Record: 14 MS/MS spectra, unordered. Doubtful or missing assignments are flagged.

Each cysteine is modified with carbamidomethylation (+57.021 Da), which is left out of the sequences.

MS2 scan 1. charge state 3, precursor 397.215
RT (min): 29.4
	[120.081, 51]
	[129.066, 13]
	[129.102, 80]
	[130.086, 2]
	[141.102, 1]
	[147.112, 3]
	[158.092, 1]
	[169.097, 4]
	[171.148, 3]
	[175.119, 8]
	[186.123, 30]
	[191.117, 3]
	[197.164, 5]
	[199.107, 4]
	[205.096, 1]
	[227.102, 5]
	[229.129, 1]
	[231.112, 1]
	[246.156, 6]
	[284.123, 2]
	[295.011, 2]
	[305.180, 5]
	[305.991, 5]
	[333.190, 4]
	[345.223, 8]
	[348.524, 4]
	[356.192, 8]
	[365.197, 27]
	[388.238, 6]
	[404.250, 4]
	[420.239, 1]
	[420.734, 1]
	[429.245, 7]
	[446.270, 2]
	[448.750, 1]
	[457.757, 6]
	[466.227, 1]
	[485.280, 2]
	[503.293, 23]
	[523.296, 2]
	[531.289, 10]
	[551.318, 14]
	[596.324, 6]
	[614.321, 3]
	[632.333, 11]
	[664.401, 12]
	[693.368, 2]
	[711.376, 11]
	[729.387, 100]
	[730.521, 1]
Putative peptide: GAFGKPQ[Deamidated]GTVAR (prob. 0.99)
Matched intensity: 68%
Observed mass: 1188.623 Da
Residues the ladder does not order: G1-A2
Annotated peaks:
120.08,immonium F
129.07,b2
158.09,y1-NH3
175.12,y1
186.12,int. GK
199.11,int. PQ[Deamidated]-CO
205.10,int. FG
227.10,int. PQ[Deamidated]
229.13,y2-NH3
246.16,y2
284.12,int. PQ[Deamidated]G
333.19,int. FGK
345.22,y3
356.19,y7-H2O²⁺
365.20,y7²⁺
420.24,y8-H2O²⁺
420.73,y8-NH3²⁺
429.25,y8²⁺
446.27,y4
448.75,y9-H2O²⁺
457.76,y9²⁺
485.28,y5-H2O
503.29,y5
531.29,y10²⁺
614.32,y6-H2O
632.33,y6
711.38,y7-H2O
729.39,y7
Probable co-eluting peptide: KIFVGTK [z=2] - y1 147.11, y3 305.18, y4 404.25, y5 551.32, y6 664.40

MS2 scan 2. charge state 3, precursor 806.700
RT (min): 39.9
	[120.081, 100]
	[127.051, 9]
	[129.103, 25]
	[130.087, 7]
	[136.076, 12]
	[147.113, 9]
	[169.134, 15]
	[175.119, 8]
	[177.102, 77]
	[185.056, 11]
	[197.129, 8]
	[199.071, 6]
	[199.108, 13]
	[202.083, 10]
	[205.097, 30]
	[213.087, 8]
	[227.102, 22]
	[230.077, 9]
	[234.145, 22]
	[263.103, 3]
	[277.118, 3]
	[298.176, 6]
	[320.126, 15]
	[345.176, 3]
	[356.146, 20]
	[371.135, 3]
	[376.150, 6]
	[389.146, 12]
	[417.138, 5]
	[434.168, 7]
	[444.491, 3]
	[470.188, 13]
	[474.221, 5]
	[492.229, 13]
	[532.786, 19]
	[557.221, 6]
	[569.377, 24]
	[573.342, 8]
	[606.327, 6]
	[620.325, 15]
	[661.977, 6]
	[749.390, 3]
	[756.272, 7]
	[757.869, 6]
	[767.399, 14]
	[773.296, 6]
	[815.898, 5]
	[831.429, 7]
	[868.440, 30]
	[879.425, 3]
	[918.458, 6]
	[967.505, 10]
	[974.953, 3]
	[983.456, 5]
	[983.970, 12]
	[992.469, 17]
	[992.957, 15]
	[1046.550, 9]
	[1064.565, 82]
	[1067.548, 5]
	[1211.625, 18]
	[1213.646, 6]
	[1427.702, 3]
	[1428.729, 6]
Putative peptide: GFDNPEENSSEFPVTFKEESK via the M+1 peak (prob. 0.90)
Matched intensity: 79%
Observed mass: 2417.078 Da (M+1 peak)
Residues the ladder does not order: G1-F2, P5-E6, E7-N8, S10-E11
Annotated peaks:
120.08,immonium F
129.10,y1-H2O
130.09,y1-NH3
147.11,y1
169.13,int. PV-CO
177.10,a2
197.13,int. PV
199.11,int. PE-CO
202.08,int. NS
205.10,b2
227.10,int. PE
230.08,int. DN
234.15,y2
263.10,int. FD
277.12,int. EF
298.18,int. PVT
320.13,b3
345.18,y3-H2O
356.15,int. PEE
417.14,b4-NH3
434.17,b4
470.19,int. NPEE
474.22,y4-H2O
492.23,y4
532.79,y9²⁺
557.22,int. PEENS
573.34,int. PVTFK
606.33,y10²⁺
620.33,y5
749.39,y6-H2O
757.87,y13²⁺
767.40,y6
868.44,y7
879.43,y15²⁺
967.51,y8
983.46,y17-H2O²⁺
992.47,y17²⁺
1046.55,y9-H2O
1064.57,y9
1211.63,y10
1427.70,y12

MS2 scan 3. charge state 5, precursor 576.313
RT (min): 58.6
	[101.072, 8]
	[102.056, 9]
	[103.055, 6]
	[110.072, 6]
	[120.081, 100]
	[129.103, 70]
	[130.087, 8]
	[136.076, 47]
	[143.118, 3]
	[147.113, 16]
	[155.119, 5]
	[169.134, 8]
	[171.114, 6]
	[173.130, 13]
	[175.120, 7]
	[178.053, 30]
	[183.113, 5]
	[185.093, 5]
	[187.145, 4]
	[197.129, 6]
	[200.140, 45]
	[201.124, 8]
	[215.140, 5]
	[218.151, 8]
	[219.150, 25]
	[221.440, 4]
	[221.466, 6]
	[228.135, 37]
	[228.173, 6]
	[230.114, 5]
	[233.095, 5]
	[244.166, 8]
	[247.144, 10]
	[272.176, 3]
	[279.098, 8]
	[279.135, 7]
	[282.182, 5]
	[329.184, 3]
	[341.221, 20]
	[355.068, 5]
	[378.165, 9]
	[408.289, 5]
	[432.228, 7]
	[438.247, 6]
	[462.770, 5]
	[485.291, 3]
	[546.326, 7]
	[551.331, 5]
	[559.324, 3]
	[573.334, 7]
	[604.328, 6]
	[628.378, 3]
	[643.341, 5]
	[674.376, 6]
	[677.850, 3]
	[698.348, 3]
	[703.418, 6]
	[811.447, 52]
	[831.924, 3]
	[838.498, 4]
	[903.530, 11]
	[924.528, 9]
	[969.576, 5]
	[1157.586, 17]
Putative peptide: KKATGSPVSIFVYDVKPGAEEQTQVAK (prob. 0.90)
Matched intensity: 64%
Observed mass: 2876.529 Da
Residues the ladder does not order: A3-S6, P7-I10, F11-V12, Y13-V15, P17-Q22, T23-V25
Annotated peaks:
101.07,immonium Q
102.06,immonium E
120.08,immonium F
129.10,b2²⁺
130.09,y1-NH3
136.08,immonium Y
143.12,int. VA-CO
147.11,y1
169.13,int. PV-CO
171.11,int. VA
185.09,int. SP
197.13,int. PV
200.14,y2-H2O
201.12,y2-NH3
218.15,y2
219.15,int. FV-CO
228.14,int. QV
228.17,int. VK
230.11,int. QT
247.14,int. FV
279.10,int. YD
329.18,y6-NH3²⁺
378.17,int. VYD
485.29,b10²⁺
546.33,y5
573.33,b6
643.34,y12²⁺
831.92,y15²⁺
969.58,b10
1157.59,y11

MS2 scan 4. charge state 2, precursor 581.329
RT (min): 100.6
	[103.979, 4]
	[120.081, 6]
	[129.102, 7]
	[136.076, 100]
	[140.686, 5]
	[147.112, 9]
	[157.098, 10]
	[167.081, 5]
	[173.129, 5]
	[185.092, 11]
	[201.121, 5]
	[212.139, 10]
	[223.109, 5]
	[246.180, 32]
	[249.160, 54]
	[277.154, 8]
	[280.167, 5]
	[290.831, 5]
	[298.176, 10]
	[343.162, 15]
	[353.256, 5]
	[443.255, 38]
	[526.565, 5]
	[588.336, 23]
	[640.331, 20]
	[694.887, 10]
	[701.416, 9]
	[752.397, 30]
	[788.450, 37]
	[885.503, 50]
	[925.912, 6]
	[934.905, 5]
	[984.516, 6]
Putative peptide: YLPSIINDVK (prob. 0.98)
Matched intensity: 82%
Observed mass: 1160.643 Da
Residues the ladder does not order: Y1-L2, I6-D8
Annotated peaks:
129.10,y1-H2O
136.08,immonium Y
147.11,y1
157.10,int. PS-CO
167.08,int. PS-H2O
173.13,int. SI-CO
185.09,int. PS
201.12,int. SI
246.18,y2
249.16,a2
277.15,b2
280.17,int. LPS-H2O
298.18,int. LPS
343.16,int. IND
443.26,y8²⁺
588.34,y5
640.33,int. PSIIND
701.42,y6
788.45,y7
885.50,y8

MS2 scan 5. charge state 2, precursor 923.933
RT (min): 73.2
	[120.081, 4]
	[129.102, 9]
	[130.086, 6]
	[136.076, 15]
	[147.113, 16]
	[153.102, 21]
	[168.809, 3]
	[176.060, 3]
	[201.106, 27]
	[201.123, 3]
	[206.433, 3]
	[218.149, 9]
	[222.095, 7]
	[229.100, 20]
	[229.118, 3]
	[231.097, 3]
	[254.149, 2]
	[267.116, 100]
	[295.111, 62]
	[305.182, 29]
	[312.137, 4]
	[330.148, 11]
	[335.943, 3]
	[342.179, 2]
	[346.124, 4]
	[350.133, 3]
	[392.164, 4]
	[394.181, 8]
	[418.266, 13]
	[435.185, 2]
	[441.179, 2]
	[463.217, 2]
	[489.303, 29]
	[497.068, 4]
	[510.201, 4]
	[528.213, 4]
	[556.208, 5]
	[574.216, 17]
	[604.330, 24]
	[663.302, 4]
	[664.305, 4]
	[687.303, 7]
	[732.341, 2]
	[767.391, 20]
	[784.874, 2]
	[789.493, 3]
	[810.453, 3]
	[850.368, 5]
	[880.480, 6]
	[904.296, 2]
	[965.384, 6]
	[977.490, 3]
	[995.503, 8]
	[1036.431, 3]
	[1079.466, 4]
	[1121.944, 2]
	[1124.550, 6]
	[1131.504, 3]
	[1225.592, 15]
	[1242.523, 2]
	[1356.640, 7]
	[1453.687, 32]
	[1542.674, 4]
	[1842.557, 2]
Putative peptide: MYVPMTEDIYN[Deamidated]AISAK (prob. 0.99)
Matched intensity: 81%
Observed mass: 1845.851 Da
Residues the ladder does not order: M1-Y2
Annotated peaks:
129.10,y1-H2O
130.09,y1-NH3
136.08,immonium Y
147.11,y1
201.11,int. PM-CO
201.12,y2-NH3
218.15,y2
229.10,int. PM
229.12,int. DI
231.10,int. TE
267.12,a2
295.11,b2
305.18,y3
312.14,int. PMT-H2O
330.15,int. PMT
346.12,int. TED
350.13,int. YN[Deamidated]A
394.18,b3
418.27,y4
463.22,int. IYN[Deamidated]A
489.30,y5
574.22,int. PMTED
604.33,y6
687.30,int. PMTEDI
767.39,y7
880.48,y8
977.49,y9-H2O
995.50,y9
1124.55,y10
1225.59,y11
1356.64,y12
1453.69,y13
1542.67,b13

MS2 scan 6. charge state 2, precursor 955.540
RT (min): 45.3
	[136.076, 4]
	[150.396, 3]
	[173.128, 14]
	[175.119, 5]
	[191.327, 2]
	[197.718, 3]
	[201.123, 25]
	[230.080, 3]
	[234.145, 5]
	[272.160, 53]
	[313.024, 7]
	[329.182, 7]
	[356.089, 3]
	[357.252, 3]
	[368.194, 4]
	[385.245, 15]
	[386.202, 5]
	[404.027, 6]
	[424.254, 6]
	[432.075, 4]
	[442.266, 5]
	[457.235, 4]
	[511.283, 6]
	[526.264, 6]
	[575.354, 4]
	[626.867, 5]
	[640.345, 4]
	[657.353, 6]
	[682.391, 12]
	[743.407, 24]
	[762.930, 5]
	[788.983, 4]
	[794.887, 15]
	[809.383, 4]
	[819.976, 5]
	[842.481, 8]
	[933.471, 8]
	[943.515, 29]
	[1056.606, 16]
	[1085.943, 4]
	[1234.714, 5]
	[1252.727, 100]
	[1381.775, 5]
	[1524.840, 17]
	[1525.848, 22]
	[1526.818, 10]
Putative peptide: SIAIGSQPVLTVGTTHISK via the M+1 peak (prob. 0.90)
Matched intensity: 77%
Observed mass: 1909.065 Da (M+1 peak)
Residues the ladder does not order: S1-I2, S6-Q7, P8-V9, G13-I17, S18-K19
Annotated peaks:
173.13,a2
201.12,b2
234.15,y2
272.16,b3
329.18,int. AIGS
357.25,a4
385.25,b4
386.20,int. IGSQ
424.25,b5-H2O
442.27,b5
511.28,b6-H2O
626.87,y12²⁺
657.35,b7
682.39,y13-NH3²⁺
743.41,y7
762.93,y15²⁺
842.48,y8
943.52,y9
1056.61,y10
1234.71,y12-H2O
1252.73,y12
1524.84,y15
1525.85,y15 13C

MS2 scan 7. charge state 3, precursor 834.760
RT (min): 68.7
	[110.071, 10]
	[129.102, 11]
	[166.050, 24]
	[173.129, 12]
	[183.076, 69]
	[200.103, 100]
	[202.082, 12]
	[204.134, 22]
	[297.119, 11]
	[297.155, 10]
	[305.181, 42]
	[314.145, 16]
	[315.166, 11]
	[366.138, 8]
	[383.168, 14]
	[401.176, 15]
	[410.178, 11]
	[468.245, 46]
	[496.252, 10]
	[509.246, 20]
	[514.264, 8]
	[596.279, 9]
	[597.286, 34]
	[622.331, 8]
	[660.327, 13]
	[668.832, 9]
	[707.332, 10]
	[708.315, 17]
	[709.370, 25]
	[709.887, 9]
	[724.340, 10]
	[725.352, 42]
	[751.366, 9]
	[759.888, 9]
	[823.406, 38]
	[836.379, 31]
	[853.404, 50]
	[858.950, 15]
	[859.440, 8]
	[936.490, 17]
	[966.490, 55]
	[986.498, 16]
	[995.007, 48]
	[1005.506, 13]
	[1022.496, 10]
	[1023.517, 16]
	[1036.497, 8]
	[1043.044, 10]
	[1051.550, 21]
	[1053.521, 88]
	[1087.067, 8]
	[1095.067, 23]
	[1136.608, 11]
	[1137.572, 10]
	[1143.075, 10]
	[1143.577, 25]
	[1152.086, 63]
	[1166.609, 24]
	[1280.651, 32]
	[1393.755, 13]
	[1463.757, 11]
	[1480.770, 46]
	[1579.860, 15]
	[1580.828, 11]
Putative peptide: AQNSLGSQHVSLNLSLQQEYTGK (prob. 0.99)
Matched intensity: 79%
Observed mass: 2501.258 Da
Residues the ladder does not order: A1-Q2, G6-Q8, H9-V10, S11-L12, G22-K23
Annotated peaks:
110.07,immonium H
129.10,y1-H2O
183.08,b2-NH3
200.10,b2
202.08,int. NS
204.13,y2
297.12,b3-NH3
297.16,int. NSL-H2O
305.18,y3
314.15,b3
315.17,int. NSL
383.17,b4-H2O
401.18,b4
410.18,int. GSQH
468.25,y4
496.25,b5-H2O
514.26,b5
597.29,y5
660.33,b13-NH3²⁺
668.83,b13²⁺
707.33,y6-H2O
708.32,y6-NH3
725.35,y6
759.89,b15-H2O²⁺
836.38,y7-NH3
853.40,y7
858.95,y15²⁺
966.49,y8
986.50,y18-NH3²⁺
995.01,y18²⁺
1022.50,b10
1036.50,y9-NH3
1043.04,y19-NH3²⁺
1051.55,y19²⁺
1053.52,y9
1095.07,y20²⁺
1143.08,y21-H2O²⁺
1143.58,y21-NH3²⁺
1152.09,y21²⁺
1166.61,y10
1280.65,y11
1463.76,y13-NH3
1480.77,y13

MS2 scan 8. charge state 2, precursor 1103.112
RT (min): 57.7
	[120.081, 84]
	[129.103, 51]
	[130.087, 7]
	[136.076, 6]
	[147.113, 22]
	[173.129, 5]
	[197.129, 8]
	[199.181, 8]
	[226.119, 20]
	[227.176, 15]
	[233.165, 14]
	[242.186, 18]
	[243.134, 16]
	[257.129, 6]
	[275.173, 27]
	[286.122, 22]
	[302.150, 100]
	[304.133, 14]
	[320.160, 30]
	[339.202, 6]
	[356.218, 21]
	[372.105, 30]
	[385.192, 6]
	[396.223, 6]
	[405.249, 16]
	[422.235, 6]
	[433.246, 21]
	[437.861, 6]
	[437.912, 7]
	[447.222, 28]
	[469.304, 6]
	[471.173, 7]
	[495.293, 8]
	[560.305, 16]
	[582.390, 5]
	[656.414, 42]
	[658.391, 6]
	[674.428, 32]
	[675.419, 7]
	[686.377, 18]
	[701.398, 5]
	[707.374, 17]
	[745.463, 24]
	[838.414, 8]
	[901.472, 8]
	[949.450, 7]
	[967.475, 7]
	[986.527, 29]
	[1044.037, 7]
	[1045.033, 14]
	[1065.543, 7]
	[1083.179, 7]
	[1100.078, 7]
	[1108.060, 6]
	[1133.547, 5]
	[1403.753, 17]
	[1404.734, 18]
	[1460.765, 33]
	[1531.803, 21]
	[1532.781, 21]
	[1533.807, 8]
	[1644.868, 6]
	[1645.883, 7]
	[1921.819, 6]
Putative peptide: ATFLKLAGPQLVQMFIGDGAK (prob. 0.99)
Matched intensity: 63%
Observed mass: 2204.209 Da
Residues the ladder does not order: A1-F3, P9-L11, V12-Q13, G17-D18, G19-A20
Annotated peaks:
120.08,immonium F
129.10,y1-H2O
130.09,y1-NH3
147.11,y1
226.12,int. PQ
242.19,int. LK
275.17,y3
302.15,b3-H2O
320.16,b3
339.20,int. PQL
396.22,int. GPQL
405.25,a4
433.25,b4
447.22,y5
560.31,y6
656.41,b6-H2O
674.43,b6
707.37,y7
745.46,b7
838.41,y8
949.45,y9-NH3
1065.54,y10
1403.75,y13
1460.77,y14
1531.80,y15
1644.87,y16
1645.88,y16 13C

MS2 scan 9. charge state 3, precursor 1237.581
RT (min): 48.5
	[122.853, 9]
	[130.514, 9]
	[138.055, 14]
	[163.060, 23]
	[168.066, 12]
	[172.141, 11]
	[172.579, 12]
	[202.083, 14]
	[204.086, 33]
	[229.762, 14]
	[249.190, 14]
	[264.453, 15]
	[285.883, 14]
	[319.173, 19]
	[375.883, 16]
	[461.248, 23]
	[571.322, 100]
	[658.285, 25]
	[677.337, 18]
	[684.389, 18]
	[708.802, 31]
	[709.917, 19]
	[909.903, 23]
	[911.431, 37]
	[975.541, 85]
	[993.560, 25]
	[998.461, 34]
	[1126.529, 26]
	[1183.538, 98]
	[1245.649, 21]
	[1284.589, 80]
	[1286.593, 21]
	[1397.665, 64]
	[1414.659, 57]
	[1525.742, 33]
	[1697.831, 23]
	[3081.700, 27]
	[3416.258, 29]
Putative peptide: STSTPNVHMVSTTAPMDSN[Deamidated]LIQLTGQSFSTDAAGSR (prob. 0.75); alternatively STSTPNVHMVSTTAPMDSNLIQLTGQSFSTDAAGSR via the M+1 peak (prob. 0.10)
Observed mass: 3709.721 Da
Annotated peaks, assuming the first:
319.17,y3
461.25,y5
911.43,y9
998.46,y10
1126.53,y11
1183.54,y12
1284.59,y13
1397.67,y14
1414.66,b14
1525.74,y15

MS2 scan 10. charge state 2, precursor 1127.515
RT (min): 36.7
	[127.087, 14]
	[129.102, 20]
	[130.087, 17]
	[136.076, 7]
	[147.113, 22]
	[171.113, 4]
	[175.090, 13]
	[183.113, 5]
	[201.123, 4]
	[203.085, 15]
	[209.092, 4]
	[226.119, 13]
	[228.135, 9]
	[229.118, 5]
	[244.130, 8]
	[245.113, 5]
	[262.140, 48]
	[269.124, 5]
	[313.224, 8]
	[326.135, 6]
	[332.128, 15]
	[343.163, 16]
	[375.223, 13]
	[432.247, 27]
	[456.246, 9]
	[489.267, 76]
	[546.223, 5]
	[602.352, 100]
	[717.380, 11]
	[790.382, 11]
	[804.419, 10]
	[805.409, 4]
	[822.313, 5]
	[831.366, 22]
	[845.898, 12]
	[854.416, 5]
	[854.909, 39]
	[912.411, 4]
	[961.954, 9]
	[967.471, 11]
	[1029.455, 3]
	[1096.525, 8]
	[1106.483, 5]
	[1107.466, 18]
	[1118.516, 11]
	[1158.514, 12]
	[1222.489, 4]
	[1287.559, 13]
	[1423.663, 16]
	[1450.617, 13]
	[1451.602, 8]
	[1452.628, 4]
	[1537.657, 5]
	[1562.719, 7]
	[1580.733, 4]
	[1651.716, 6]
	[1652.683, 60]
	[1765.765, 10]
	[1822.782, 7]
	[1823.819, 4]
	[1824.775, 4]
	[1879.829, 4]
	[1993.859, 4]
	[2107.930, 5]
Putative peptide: AMEVDERPTEQ[Deamidated]YSDIGGLDK (prob. 0.99)
Matched intensity: 85%
Observed mass: 2253.015 Da
Residues the ladder does not order: A1-M2, P8-T9
Annotated peaks:
129.10,y1-H2O
130.09,y1-NH3
136.08,immonium Y
147.11,y1
171.11,int. IG
175.09,a2
201.12,int. EV-CO
203.09,b2
228.14,int. IGG
229.12,int. EV
244.13,y2-H2O
245.11,y2-NH3
262.14,y2
332.13,b3
343.16,int. DIGG
375.22,y3
432.25,y4
489.27,y5
546.22,b5
602.35,y6
717.38,y7
790.38,y14²⁺
804.42,y8
831.37,b7
845.90,y15-H2O²⁺
854.91,y15²⁺
912.41,y16²⁺
961.95,y17²⁺
967.47,y9
1029.46,b9
1096.53,y10
1118.52,prec-H2O²⁺
1158.51,b10
1287.56,b11
1423.66,y13
1450.62,b12
1537.66,b13
1562.72,y14-NH3
1652.68,b14
1765.77,b15
1822.78,b16
1823.82,y16
1879.83,b17
2107.93,b19

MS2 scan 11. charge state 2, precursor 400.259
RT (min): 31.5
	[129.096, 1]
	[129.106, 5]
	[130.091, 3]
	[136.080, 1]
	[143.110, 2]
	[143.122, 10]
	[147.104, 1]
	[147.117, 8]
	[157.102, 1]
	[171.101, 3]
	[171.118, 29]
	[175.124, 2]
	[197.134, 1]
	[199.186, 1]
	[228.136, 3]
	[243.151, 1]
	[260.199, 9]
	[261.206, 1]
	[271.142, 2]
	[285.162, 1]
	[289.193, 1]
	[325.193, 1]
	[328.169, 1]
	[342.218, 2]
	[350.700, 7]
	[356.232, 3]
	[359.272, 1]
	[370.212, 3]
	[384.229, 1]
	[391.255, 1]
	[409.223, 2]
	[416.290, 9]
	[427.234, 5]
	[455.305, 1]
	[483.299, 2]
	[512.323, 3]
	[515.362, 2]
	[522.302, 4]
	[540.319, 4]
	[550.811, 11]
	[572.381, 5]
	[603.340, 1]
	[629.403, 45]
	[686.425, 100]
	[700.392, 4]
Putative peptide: LGGGVGVIK (prob. 0.99)
Matched intensity: 62%
Observed mass: 798.503 Da
Residues the ladder does not order: I8-K9
Annotated peaks:
228.14,b3
260.20,y2
271.14,int. GGGV
356.23,a5
359.27,y3
384.23,b5
391.26,prec-H2O²⁺
416.29,y4
512.32,a7
515.36,y5
540.32,b7
572.38,y6
629.40,y7
686.43,y8

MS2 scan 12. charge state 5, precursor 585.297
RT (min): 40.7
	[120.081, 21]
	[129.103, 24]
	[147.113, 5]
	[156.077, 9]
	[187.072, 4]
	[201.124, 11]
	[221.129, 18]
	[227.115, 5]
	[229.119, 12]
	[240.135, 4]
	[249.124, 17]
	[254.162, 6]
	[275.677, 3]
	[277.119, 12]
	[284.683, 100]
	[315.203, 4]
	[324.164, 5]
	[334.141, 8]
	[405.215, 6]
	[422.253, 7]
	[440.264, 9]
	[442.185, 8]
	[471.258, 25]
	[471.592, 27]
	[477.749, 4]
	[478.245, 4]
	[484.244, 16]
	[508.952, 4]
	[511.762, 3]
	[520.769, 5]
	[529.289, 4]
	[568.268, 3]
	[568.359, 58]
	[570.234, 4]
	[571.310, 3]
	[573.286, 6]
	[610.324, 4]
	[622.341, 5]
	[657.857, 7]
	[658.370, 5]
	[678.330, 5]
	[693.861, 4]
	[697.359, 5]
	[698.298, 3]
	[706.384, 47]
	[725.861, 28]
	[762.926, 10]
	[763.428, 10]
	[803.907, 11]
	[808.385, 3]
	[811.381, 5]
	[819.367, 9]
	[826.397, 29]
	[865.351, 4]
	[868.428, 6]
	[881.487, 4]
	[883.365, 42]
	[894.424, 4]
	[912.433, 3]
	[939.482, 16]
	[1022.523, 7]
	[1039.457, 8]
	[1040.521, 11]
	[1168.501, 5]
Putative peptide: KPPSEASELTFEGVPM[Oxidation]THSPTDPRPAK (prob. 0.90)
Matched intensity: 60%
Observed mass: 2921.449 Da
Residues the ladder does not order: K1-A6, G13-V14, P15-S19, P20-D22, P23-R24, P25-A26
Annotated peaks:
120.08,immonium F
129.10,y1-H2O
147.11,y1
187.07,int. EG
201.12,y2-NH3
221.13,int. TF-CO
249.12,int. TF
254.16,int. PR
277.12,int. FE
284.68,y5²⁺
315.20,y3
334.14,int. FEG
422.25,int. PRPA
484.24,y13³⁺
511.76,b10-H2O²⁺
520.77,b10²⁺
568.36,y5
570.23,int. PM[Oxidation]THS
610.32,b6
678.33,b13-H2O²⁺
693.86,y13-CH4SO²⁺
697.36,b7
725.86,y13²⁺
803.91,y15²⁺
808.39,b8-H2O
826.40,b8
868.43,y16²⁺
881.49,y8
939.48,b9
1022.52,b10-H2O
1040.52,b10

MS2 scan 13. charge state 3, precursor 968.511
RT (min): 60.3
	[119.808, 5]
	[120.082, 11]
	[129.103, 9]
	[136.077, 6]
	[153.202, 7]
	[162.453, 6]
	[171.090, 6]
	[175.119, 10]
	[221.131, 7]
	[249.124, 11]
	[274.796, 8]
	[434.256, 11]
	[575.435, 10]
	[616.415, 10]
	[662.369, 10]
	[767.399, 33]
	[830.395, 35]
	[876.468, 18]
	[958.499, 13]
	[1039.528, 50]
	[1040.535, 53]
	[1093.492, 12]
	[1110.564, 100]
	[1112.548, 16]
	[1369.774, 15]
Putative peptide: RPWFAGDKITFVDFLAYDVLDMKR (prob. 0.90)
Matched intensity: 78%
Observed mass: 2902.511 Da
Residues the ladder does not order: R1-D7, I9-D13, F14-L15, D18-V19, L20-D21, M22-K23
Annotated peaks:
120.08,immonium F
136.08,immonium Y
175.12,y1
221.13,int. TF-CO
249.12,int. TF
434.26,y3
662.37,y5
767.40,b13²⁺
830.40,b7
876.47,y7
958.50,b8
1039.53,y8
1040.54,y8 13C
1110.56,y9

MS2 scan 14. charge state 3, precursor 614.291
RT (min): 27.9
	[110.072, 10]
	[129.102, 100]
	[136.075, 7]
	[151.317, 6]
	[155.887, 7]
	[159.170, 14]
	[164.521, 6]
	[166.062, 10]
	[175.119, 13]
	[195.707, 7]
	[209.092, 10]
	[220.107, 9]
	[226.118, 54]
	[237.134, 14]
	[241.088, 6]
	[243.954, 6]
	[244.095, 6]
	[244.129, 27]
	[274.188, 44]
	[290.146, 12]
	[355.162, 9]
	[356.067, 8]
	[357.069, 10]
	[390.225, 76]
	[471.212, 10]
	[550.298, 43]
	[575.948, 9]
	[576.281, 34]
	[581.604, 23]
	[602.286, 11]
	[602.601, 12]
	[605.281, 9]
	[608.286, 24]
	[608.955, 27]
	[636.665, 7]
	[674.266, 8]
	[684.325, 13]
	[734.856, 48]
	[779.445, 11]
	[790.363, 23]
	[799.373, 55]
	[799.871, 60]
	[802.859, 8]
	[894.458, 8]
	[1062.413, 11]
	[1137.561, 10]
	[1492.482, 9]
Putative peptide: DKETTENEN[Deamidated]TKFEVR (prob. 0.95); alternatively DKETTEN[Deamidated]ENTKFEVR (prob. 0.05)
Too few site-determining ions to place the modification firmly.
Matched intensity: 58%
Observed mass: 1839.851 Da
Residues the ladder does not order: T5-E6, N7-E8, T10-K11, F12-E13
Annotated peaks, assuming the first:
175.12,y1
226.12,b2-H2O
244.10,int. EN
244.13,b2
274.19,y2
355.16,b3-H2O
390.23,y6²⁺
550.30,y4
575.95,y14³⁺
608.29,prec-H2O³⁺
684.33,y11²⁺
734.86,y12²⁺
779.45,y6
790.36,y13-H2O²⁺
799.37,y13²⁺
799.87,y13²⁺ 13C
894.46,y7
1062.41,b9
1137.56,y9

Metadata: The specimen is from Homo sapiens. Digest: trypsin. Fragmentation: HCD.